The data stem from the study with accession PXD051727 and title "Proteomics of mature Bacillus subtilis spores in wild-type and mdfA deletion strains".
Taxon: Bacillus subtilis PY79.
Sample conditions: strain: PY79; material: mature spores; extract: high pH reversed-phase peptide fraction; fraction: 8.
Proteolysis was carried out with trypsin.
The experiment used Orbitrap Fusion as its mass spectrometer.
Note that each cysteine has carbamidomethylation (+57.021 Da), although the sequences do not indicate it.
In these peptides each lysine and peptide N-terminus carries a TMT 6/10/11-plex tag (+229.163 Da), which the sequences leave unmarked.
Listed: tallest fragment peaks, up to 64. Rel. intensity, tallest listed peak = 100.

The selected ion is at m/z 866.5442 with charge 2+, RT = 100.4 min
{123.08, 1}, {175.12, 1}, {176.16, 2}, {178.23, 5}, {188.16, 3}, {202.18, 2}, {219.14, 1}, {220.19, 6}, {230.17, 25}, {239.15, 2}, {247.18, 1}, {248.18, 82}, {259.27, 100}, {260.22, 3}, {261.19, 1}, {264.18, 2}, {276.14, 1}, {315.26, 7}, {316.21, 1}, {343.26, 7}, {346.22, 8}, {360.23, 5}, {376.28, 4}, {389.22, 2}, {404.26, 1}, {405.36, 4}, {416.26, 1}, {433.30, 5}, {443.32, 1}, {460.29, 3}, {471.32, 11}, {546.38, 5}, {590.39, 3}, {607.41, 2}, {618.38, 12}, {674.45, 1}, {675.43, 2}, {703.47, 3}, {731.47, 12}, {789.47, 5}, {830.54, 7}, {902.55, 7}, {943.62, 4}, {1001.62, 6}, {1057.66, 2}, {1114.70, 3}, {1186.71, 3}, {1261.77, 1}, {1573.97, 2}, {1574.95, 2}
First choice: IQFIVLNELGK
P(correct): 99%
Molecular formula: C76[13C]8H140N16[15N]2O20
Intensity explained: 36%
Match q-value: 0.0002
From protein: 3-dehydroquinate synthase (aroB, P31102)
Neutral mass: 1731.074 Da
Residues the ladder does not order: none
Fragment annotation: intact tag = 230.17 | a1 = 315.26 | b1 = 343.26 | y1 = 376.28 | int. QFI = 389.22 | y2 = 433.30 | a2 = 443.32 | b2 = 471.32 | y3 = 546.38 | a3 = 590.39 | b3 = 618.38 | y4 = 675.43 | a4 = 703.47 | b4 = 731.47 | y5 = 789.47 | b5 = 830.54 | y6 = 902.55 | b6 = 943.62 | y7 = 1001.62 | b7 = 1057.66 | y8 = 1114.70 | b8 = 1186.71 | y9 = 1261.77